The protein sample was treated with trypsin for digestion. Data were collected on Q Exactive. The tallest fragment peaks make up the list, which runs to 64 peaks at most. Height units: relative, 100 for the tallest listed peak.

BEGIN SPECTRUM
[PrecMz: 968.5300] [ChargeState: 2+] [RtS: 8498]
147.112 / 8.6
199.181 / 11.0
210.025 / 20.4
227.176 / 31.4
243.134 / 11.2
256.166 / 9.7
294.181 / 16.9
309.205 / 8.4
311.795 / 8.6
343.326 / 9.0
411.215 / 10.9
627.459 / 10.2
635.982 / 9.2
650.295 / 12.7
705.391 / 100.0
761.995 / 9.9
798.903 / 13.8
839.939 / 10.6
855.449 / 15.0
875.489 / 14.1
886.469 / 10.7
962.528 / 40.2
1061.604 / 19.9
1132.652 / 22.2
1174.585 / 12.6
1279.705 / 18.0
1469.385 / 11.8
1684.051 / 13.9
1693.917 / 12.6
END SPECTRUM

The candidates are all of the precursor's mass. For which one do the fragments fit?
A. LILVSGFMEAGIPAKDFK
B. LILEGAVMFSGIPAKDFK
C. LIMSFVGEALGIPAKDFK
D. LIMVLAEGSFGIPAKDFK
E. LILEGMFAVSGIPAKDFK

Option: E; peptide: LILEGMFAVSGIPAKDFK. Matching the b and y ions to the spectrum gives 7 for A, 8 for B, 6 for C, 6 for D and 11 for E.

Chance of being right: 0.99
Peak annotations:
  705.391 y6
  962.528 y9
  227.176 b2
  1132.652 y11
  1061.604 y10
  1279.705 y12
  294.181 y2
  855.449 y16(2+)
  875.489 y8
  798.903 y15(2+)
  243.134 internal-LE
  199.181 a2
  886.469 b17-18(2+)
  147.112 y1